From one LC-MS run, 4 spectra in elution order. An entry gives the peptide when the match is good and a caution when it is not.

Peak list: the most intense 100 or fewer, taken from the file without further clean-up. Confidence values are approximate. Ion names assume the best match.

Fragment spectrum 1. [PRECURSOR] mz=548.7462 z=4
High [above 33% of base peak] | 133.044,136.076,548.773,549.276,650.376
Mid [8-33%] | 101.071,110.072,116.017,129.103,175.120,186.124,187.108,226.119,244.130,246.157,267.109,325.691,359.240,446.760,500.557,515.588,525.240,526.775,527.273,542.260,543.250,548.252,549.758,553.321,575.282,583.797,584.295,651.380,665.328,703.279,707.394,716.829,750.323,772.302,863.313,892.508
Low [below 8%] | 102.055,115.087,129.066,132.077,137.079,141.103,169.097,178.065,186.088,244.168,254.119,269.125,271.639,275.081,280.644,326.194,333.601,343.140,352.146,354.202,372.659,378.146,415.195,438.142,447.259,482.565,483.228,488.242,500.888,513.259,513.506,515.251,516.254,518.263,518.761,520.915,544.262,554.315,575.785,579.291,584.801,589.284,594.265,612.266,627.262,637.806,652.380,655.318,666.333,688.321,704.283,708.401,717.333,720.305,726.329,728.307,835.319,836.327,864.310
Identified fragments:
y1 +R: 175.12
y2 +A: 246.16
y3 +L: 359.24
y5 +GH: 553.32
y6 +P: 650.38
y6 2+: 325.69
y8 +GK(+57.02): 892.51
y8 2+: 446.76
y9 2+ +C(+57.02): 526.78
y10 2+ +N: 583.80
y11 2+ +Y: 665.33
b3 +ERE: 415.20
b4 +Q: 543.25
b5 +C(+57.02): 703.28
b5 2+: 352.15
b6 +C(+57.02): 863.31
y9-NH3 2+: 518.26
y10-NH3 2+: 575.28
b2-NH3: 269.13
b4-H2O: 525.24
b5-H2O 2+: 343.14
a1: 102.06
a6: 835.32
internal-NC(+57.02): 275.08
internal-C(+57.02)YN: 438.14
immonium Q: 101.07
immonium H: 110.07
immonium C(cam): 133.04
immonium Y: 136.08
immonium Y 13C: 137.08
y6 2+ 13C: 326.19
y8 2+ 13C: 447.26
y9-NH3 2+ 13C: 518.76
y9 2+ 13C: 527.27
y10-NH3 2+ 13C: 575.79
y10 2+ 13C: 584.30
y10 2+ 13C2: 584.80
y6 13C: 651.38
y6 13C2: 652.38
b5 13C: 704.28
a6 13C: 836.33
b6 13C: 864.31
Match: EREQC(+57.02)C(+57.02)YNC(+57.02)GK(+57.02)PGHLAR
Reliability: 70%

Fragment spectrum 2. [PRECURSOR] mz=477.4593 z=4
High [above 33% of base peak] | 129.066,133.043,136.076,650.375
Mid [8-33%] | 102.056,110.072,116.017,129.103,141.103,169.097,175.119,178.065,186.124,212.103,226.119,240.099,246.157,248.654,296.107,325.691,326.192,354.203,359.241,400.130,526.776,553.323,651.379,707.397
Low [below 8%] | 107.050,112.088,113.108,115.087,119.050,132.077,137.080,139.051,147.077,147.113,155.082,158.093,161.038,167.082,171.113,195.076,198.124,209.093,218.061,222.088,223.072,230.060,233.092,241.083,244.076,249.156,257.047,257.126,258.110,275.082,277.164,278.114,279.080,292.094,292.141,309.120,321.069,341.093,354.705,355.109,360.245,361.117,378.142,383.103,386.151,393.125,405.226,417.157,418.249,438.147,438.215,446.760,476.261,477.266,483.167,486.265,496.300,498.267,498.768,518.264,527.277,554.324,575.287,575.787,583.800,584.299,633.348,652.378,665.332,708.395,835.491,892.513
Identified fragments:
y1 +R: 175.12
y2 +A: 246.16
y3 +L: 359.24
y4 +H: 496.30
y4 2+: 248.65
y5 +G: 553.32
y5 2+: 277.16
y6 +P: 650.38
y6 2+: 325.69
y7 +K(+57.02): 835.49
y7 2+: 418.25
y8 +G: 892.51
y8 2+: 446.76
y9 2+ +C(+57.02): 526.78
y10 2+ +N: 583.80
y11 2+ +Y: 665.33
b2 +EQ: 258.11
y1-NH3: 158.09
y6-NH3: 633.35
y9-NH3 2+: 518.26
y10-NH3 2+: 575.29
b2-H2O: 240.10
b2-NH3: 241.08
b3-H2O: 400.13
a1: 102.06
internal-PG: 155.08
internal-C(+57.02)G: 218.06
internal-NC(+57.02): 275.08
internal-YN: 278.11
internal-PGH: 292.14
internal-C(+57.02)C(+57.02): 321.07
internal-PGHL: 405.23
internal-C(+57.02)YN: 438.15
internal-PGHLA: 476.26
immonium H: 110.07
immonium R-NH3: 112.09
immonium C(cam): 133.04
immonium Y: 136.08
immonium Y 13C: 137.08
y4 2+ 13C: 249.16
y6 2+ 13C: 326.19
y3 13C: 360.25
internal-PGHLA 13C: 477.27
y9 2+ 13C: 527.28
y5 13C: 554.32
y10-NH3 2+ 13C: 575.79
y10 2+ 13C: 584.30
y6 13C: 651.38
y6 13C2: 652.38
Match: EQC(+57.02)C(+57.02)YNC(+57.02)GK(+57.02)PGHLAR
Reliability: 75%

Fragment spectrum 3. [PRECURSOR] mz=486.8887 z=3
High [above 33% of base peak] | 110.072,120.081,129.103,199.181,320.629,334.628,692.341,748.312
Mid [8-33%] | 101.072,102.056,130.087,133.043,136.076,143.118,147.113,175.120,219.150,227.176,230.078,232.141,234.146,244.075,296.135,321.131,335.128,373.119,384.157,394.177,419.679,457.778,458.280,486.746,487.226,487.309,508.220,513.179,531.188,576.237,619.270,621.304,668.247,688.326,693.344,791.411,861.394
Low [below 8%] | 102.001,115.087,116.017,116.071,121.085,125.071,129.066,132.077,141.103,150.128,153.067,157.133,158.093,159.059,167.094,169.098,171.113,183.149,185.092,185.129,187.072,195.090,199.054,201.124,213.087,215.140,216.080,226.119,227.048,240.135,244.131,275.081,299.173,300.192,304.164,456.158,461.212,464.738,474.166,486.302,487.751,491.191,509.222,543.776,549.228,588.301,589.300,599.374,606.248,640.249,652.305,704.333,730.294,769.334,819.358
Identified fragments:
y1 +K: 147.11
y2 +S: 234.15
y3 +C(+57.02): 394.18
y4 +N: 508.22
y5 +I: 621.30
y6 +A: 692.34
y7 +V: 791.41
y8 2+ +H: 464.74
y10 2+ +TG: 543.78
b2 +(+26.02)-C(+57.02)G: 244.08
b3 +E: 373.12
b4 +T: 474.17
b5 +G: 531.19
b6 +H: 668.25
b6 2+: 334.63
b8 2+ +VA: 419.68
y1-H2O: 129.10
y1-NH3: 130.09
y4-NH3: 491.19
b4-H2O: 456.16
b5-H2O: 513.18
a1: 159.06
a2: 216.08
a6: 640.25
internal-TGH: 296.14
internal-AIN: 299.17
immonium E: 102.06
immonium H: 110.07
immonium C(cam): 133.04
b6 2+ 13C: 335.13
y4 13C: 509.22
y6 13C: 693.34
Match: (+26.02)-C(+57.02)GETGHVAINC(+57.02)SK
Reliability: 90%
Calculated monoisotopic mass: 1457.6391 Da; Source protein: CCHC-type zinc finger nucleic acid binding protein (CNBP, P62633)

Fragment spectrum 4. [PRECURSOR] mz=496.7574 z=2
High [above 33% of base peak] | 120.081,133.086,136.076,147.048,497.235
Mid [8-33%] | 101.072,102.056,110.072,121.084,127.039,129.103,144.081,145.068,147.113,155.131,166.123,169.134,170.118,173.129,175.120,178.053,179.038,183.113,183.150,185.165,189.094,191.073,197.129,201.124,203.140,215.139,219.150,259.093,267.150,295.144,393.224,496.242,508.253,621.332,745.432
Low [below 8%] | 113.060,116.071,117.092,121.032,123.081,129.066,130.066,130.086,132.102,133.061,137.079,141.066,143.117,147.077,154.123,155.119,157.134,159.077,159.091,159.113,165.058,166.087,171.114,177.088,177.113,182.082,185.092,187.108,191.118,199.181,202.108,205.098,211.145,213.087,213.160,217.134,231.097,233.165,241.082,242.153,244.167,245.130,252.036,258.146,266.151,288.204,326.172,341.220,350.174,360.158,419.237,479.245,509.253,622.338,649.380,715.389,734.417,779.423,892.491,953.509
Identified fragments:
y1 +R: 175.12
y3 +AF: 393.22
y4 +N(+0.98): 508.25
y5 +L: 621.33
y6 +I: 734.42
b2 +EE: 259.09
b2-H2O: 241.08
a1: 102.06
a2: 231.10
immonium F: 120.08
immonium F 13C: 121.08
y4 13C: 509.25
y5 13C: 622.34
Match: EEILN(+0.98)AFR
Reliability: 75%

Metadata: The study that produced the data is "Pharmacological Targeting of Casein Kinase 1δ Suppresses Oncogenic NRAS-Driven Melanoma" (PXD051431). The sample was obtained from Homo sapiens. Recorded for this sample: strain: SK-MEL-103; material: cells; treatment: bait: empty vector (FLAG-S); extract: tandem affinity purification (anti-FLAG then S-protein). Digestion protease: trypsin. Fragmentation: HCD; instrument: Q Exactive.